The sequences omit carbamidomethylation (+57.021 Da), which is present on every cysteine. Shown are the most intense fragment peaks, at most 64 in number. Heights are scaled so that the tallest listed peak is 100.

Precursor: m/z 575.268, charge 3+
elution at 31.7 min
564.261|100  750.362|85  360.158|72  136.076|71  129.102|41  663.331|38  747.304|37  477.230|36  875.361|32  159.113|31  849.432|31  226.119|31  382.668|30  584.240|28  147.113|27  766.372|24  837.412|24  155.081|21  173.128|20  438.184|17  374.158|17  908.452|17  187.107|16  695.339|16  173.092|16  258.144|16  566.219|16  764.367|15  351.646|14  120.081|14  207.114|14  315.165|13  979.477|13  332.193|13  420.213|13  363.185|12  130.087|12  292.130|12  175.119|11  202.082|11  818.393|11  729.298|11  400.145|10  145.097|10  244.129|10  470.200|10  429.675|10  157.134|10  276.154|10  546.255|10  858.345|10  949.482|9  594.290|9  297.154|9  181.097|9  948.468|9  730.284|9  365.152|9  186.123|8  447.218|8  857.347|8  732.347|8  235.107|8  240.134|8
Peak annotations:
  147.113 y1
  276.154 y2
  363.185 y3
  420.213 y4
  477.230 y5
  564.261 y6
  663.331 y7
  750.362 y8
  849.432 y9
  470.200 b5
  584.240 b6
  747.304 b7
  374.158 b7++
  875.361 b8
  438.184 b8++
  129.102 y1-H2O
  130.087 y1-NH3
  258.144 y2-H2O
  173.092 y3-H2O++
  546.255 y6-H2O
  732.347 y8-H2O
  365.152 b4-H2O
  729.298 b7-H2O
  730.284 b7-NH3
  857.347 b8-H2O
  858.345 b8-NH3
  429.675 b8-NH3++
  159.113 int VS-CO
  187.107 int VS
  202.082 int SN
  226.119 int VSG-H2O
  244.129 int VSG
  292.130 int YQ
  297.154 int QVS-H2O
  315.165 int QVS
  136.076 immonium Y
Possible peptides: {"TGSHSNYQVSVSGGSEK": "99%"}
PTMs: none | Chemical formula: C70H110N22O29 | Monoisotopic mass: 1722.7809 Da | Explained intensity: 66% | Backbone bonds with an ion: 12 of 16 | Observed mass: 1722.782 Da | Stretches of unproven order: T1-S5

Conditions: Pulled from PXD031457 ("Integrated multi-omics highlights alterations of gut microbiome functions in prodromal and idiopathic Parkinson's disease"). Sample details: organism: human gut metagenome; material: feces. Proteins were digested with trypsin. The data come from Q Exactive HF.